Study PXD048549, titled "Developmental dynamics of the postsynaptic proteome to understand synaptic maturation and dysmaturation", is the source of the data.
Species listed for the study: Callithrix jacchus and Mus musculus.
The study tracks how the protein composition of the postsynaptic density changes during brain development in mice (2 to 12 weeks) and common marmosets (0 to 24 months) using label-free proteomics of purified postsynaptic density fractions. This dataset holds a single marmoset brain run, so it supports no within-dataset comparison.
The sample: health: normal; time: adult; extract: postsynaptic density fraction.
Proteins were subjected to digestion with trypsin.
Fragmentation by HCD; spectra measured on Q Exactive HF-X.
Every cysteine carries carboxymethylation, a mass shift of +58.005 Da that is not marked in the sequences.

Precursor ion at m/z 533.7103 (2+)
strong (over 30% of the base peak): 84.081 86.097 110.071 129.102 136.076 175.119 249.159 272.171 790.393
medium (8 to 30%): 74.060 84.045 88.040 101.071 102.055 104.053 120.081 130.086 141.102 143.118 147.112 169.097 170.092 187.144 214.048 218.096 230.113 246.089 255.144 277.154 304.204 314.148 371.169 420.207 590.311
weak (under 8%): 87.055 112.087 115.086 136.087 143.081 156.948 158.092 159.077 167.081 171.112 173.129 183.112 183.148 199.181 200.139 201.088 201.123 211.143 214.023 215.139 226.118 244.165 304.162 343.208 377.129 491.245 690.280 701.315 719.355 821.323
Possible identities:
- NMMAACDPR [0.98]
Mods: only the fixed ones | Elemental formula: C40H67N13O15S3 | Calculated monoisotopic mass: 1065.4042 Da | Explained intensity: 21% | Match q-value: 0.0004
Identified fragments:
87.055	a1
88.040	D immonium
104.053	M immonium
112.087	R-NH3 immonium
158.092	y1-NH3
175.119	y1
218.096	a2
246.089	b2
255.144	y2-NH3
272.171	y2
377.129	b3
690.280	y6
821.323	y7
Apparently also in the isolation window: YLAEVASGEK (2+), giving y1 147.112, b2 277.154, y4 420.207, y5 491.245, y6 590.311, y7 719.355, y8 790.393